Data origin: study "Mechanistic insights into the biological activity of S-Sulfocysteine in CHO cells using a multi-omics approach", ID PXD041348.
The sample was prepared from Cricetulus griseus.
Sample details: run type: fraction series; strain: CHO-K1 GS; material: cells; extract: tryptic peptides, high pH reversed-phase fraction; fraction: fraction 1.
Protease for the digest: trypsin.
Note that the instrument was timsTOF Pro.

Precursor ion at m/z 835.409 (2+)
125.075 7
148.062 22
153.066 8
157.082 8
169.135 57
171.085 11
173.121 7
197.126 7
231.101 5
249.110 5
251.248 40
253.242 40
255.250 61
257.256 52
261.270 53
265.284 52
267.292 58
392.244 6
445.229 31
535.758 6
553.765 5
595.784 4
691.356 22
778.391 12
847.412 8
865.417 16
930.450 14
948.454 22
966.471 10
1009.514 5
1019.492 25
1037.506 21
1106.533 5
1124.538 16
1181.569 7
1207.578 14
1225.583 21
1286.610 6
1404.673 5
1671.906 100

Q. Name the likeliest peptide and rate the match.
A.
1) [TMTpro]-SPSDSSTASTPVTE [99%]

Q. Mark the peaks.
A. 148.062 is y1, 231.101 is y2-18, 249.110 is y2, 392.244 is b1, 445.229 is y4, 691.356 is b4, 778.391 is b5, 847.412 is b6-18, 865.417 is b6, 948.454 is b7-18, 966.471 is b7, 1009.514 is a8, 1019.492 is b8-18, 1037.506 is b8, 1106.533 is b9-18, 1124.538 is b9, 1207.578 is b10-18, 1225.583 is b10